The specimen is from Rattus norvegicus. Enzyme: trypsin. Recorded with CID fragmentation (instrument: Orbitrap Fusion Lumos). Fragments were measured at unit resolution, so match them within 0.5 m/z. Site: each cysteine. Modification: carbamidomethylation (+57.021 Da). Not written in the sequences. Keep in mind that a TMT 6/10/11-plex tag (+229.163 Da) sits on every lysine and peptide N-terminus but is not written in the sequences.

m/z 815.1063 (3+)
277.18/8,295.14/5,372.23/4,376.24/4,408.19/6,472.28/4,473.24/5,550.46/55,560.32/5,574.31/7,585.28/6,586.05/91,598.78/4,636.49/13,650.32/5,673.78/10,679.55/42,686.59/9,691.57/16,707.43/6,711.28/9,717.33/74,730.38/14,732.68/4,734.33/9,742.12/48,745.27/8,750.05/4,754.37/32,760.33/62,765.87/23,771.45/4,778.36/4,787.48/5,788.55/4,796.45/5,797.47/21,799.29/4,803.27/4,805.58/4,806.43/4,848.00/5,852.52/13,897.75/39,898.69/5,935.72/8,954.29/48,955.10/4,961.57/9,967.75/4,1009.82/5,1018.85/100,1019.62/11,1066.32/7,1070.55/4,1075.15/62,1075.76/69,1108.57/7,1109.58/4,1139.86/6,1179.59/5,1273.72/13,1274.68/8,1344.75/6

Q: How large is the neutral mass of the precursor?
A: Evaluating 3 × (m/z − 1.00728) gives 2442.297 Da.

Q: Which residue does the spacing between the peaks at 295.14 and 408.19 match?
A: The gap amounts to 113.05; the matching residue is leucine or isoleucine (L/I) at residue mass 113.08.

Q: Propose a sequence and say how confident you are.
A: TQDPAKAPNTPDVLEIEF
Reliability: very high, 99%

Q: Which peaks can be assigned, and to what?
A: y2-H2O = 277.18; y2 = 295.14; y3 = 408.19; b6^2 = 550.46; b3 = 574.31; b7^2 = 586.05; y5 = 650.32; b9^2 = 691.57; b10^2 = 742.12; b12^2 = 848.00; b13^2 = 897.75; y15^2 = 935.72; b14^2 = 954.29; y8 = 961.57; b15^2 = 1018.85; b16^2 = 1075.15; b17^2 = 1139.86; y11 = 1273.72; y11 isotope = 1274.68; y12 = 1344.75

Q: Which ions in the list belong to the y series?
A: y2, y3, y5, y8, y11, y12 and y15.

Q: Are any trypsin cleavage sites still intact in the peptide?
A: 1 missed: after K6.

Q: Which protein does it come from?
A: Argininosuccinate synthase (Ass1, P09034), residues 210 to 227.

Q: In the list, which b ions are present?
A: b3, b6, b7, b9, b10, b12, b13, b14, b15, b16 and b17.